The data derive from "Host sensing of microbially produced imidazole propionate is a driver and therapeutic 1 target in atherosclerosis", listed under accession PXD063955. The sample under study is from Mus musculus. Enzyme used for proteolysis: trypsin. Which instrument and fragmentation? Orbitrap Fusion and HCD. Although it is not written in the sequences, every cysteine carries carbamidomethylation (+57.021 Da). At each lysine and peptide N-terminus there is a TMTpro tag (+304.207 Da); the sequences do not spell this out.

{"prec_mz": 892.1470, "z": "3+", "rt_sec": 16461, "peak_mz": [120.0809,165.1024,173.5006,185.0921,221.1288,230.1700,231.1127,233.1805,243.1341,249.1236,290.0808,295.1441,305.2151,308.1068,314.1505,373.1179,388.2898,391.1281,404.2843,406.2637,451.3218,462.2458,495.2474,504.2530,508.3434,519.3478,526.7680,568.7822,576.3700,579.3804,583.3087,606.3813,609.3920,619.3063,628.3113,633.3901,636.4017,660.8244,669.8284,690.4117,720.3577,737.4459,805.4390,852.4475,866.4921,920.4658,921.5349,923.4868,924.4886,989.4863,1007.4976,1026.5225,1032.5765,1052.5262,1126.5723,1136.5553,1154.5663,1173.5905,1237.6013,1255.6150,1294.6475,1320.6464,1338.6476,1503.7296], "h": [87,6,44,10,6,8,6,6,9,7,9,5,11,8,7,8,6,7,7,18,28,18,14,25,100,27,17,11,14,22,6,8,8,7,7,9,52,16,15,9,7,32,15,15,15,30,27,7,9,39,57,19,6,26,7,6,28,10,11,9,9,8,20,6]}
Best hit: VTTMDAELEFAIQPNTTGK (secure)
Modifications: only the fixed ones; Formula: C105[13C]14H194N24[15N]4O38S; Calculated mass: 2673.4181 Da; Intensity explained: 33%; Cleavages seen: 10 of 18
Marked peaks: 120.08 = Imm-F; 305.22 = intact tag; 404.28 = b1; 451.32 = y1; 508.34 = y2; 606.38 = b3; 609.39 = y3; 852.45 = b5; 921.53 = y6; 923.49 = b6; 924.49 = b6 13C; 1026.52 = y16-NH3++; 1032.58 = y7-NH3; 1052.53 = b7; 1294.65 = b9